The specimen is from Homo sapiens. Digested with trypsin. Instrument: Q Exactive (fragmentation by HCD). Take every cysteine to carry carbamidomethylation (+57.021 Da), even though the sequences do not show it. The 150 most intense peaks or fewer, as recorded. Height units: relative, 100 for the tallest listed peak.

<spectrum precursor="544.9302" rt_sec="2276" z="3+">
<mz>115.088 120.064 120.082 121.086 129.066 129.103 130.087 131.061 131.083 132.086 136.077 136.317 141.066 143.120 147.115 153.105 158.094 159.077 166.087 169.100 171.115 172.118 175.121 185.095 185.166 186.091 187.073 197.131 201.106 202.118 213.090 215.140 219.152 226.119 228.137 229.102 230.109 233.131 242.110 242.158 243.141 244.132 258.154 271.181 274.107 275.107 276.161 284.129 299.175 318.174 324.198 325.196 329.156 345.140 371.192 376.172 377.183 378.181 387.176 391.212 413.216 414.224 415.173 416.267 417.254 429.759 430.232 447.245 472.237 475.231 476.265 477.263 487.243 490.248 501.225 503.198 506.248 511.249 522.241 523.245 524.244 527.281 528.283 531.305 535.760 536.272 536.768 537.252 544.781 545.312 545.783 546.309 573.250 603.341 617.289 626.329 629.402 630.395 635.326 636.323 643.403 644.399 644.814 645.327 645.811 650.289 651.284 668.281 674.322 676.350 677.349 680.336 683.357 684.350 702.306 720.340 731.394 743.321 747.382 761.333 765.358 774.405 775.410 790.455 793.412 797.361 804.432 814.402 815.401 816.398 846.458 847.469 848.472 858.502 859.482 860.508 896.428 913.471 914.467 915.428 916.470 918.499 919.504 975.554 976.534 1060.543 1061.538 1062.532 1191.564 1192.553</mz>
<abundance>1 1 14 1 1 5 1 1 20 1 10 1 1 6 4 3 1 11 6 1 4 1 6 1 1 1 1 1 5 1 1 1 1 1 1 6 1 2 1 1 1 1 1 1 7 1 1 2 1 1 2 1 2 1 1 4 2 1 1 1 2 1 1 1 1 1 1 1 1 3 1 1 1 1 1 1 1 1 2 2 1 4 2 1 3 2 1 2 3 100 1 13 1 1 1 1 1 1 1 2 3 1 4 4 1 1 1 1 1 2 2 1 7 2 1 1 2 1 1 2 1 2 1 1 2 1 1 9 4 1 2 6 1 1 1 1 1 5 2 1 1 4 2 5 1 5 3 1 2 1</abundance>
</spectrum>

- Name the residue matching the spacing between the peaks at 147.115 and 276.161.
  It works out to 129.046, which fits glutamate (E) (residue mass 129.043).

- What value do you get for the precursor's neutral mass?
  Applying (m/z − 1.00728) × 3 yields 1631.769 Da.

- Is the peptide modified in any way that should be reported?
  Negative.

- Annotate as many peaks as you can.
  - immonium F, 120.082
- immonium F M+1, 121.086
- y1-H2O, 129.103
- y1-NH3, 130.087
- a2, 131.083
- a2 M+1, 132.086
- b2-H2O, 141.066
- y1, 147.115
- b2, 159.077
- b3, 274.107
- b3 M+1, 275.107
- y2, 276.161
- internal DAP, 284.129
- b4, 345.140
- internal PMF, 376.172
- y3, 413.216
- internal DAPM, 415.173
- b6, 573.250
- y5, 626.329
- y11²⁺, 644.814
- y12²⁺, 680.336
- y6, 683.357
- b7-H2O, 702.306
- y7-NH3, 797.361
- y7, 814.402
- y7 M+1, 815.401
- y7 M+2, 816.398
- y8-NH3, 896.428
- y8, 913.471
- y8 M+1, 914.467
- y9, 1060.543
- y9 M+1, 1061.538
- y10, 1191.564

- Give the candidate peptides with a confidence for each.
  SADAPMFVMGVNHEK, probability 99%

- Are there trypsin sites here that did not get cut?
  No missed sites.

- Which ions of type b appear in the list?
  b2, b3, b4 and b6.